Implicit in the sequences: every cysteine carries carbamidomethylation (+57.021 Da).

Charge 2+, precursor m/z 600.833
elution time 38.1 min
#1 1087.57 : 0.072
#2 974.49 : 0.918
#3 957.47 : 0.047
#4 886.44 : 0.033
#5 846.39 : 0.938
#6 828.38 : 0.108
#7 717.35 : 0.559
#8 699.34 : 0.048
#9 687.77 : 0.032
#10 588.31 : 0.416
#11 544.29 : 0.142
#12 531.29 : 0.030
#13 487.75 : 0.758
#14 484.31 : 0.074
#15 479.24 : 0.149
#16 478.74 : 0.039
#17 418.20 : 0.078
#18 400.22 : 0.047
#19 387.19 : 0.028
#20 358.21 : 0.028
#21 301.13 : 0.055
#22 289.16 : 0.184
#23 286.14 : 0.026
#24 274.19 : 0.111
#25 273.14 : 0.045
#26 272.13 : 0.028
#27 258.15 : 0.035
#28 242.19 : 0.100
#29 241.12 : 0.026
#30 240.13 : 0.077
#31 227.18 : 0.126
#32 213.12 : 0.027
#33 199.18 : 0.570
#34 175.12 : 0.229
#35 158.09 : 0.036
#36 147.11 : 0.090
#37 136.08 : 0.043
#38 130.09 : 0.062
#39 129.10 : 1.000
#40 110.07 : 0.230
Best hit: IIKEEGIENR
Assignment confidence: 0.99
Calculated mass: 1199.6510 Da; Matched intensity: 76%; Backbone bonds with an ion: 9 of 9; Order not fixed by the main ion series: none
Fragment annotation:
- 846.39: y7
- 974.49: y8
- 487.75: y8++
- 199.18: a2
- 717.35: y6
- 588.31: y5
- 175.12: y1
- 289.16: y2
- 479.24: y8-NH3++
- 544.29: y9++
- 227.18: b2
- 828.38: y7-H2O
- 242.19: internal IK
- 418.20: y3
- 240.13: internal KE-H2O
- 484.31: b4
- 1087.57: y9
- 699.34: y6-H2O
- 957.47: y8-NH3
- 478.74: y8-H2O++
- 158.09: y1-NH3
- 258.15: internal KE
- 531.29: y4
- 387.19: internal KEE
- 272.13: y2-NH3

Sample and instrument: Digestion: trypsin. Instrument: Orbitrap Exploris 480, HCD.